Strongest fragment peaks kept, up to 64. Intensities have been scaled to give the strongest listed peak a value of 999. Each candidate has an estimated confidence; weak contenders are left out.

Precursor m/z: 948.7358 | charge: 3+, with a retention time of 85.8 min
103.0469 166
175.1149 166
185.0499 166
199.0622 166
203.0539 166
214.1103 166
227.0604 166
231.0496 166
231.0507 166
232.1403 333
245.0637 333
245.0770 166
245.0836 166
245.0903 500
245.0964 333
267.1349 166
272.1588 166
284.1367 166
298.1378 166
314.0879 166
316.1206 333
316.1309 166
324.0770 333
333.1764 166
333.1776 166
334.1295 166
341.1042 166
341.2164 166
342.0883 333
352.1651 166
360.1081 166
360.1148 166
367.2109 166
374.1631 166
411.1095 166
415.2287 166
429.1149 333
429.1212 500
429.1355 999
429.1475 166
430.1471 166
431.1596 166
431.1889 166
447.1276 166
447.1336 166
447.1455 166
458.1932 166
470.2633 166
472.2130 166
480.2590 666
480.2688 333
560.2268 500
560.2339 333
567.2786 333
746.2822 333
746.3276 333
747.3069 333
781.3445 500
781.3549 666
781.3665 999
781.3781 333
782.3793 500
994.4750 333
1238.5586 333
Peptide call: DDESVPM[Oxidation]WEADWEDENVADDFTGR
Certainty: 90%
Modified residues: oxidation on M7 | Formula: C120H166N30O49S | Monoisotopic mass: 2843.1141 Da | Error: +25.1 ppm | Intensity explained: 17% | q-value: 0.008 | Protein match: 26S proteasome complex subunit SEM1 (CHLRE_02g095093v5, A8JEK8) | Neutral mass: 2843.186 Da
Annotation:
103.0469 166 ?
175.1149 166 ?
185.0499 166 ?
199.0622 166 ?
203.0539 166 ?
214.1103 166 ?
227.0604 166 ?
231.0496 166 ?
231.0507 166 ?
232.1403 333 y2
245.0637 333 ?
245.0770 166 ?
245.0836 166 ?
245.0903 500 ?
245.0964 333 ?
267.1349 166 ?
272.1588 166 ?
284.1367 166 ?
298.1378 166 ?
314.0879 166 ?
316.1206 333 ?
316.1309 166 ?
324.0770 333 ?
333.1764 166 ?
333.1776 166 ?
334.1295 166 ?
341.1042 166 ?
341.2164 166 ?
342.0883 333 b3-H2O
352.1651 166 ?
360.1081 166 b3
360.1148 166 ?
367.2109 166 ?
374.1631 166 ?
411.1095 166 ?
415.2287 166 ?
429.1149 333 ?
429.1212 500 b4-H2O
429.1355 999 ?
429.1475 166 ?
430.1471 166 ?
431.1596 166 ?
431.1889 166 ?
447.1276 166 ?
447.1336 166 b4
447.1455 166 ?
458.1932 166 ?
470.2633 166 ?
472.2130 166 ?
480.2590 666 y4
480.2688 333 ?
560.2268 500 ?
560.2339 333 ?
567.2786 333 ?
746.2822 333 ?
746.3276 333 ?
747.3069 333 ?
781.3445 500 y7
781.3549 666 ?
781.3665 999 ?
781.3781 333 ?
782.3793 500 ?
994.4750 333 y9
1238.5586 333 ?

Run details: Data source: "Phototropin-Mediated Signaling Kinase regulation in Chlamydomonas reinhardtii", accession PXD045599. The analysed material came from Chlamydomonas reinhardtii. Peptides were generated by digestion with trypsin. Which instrument? TripleTOF 5600.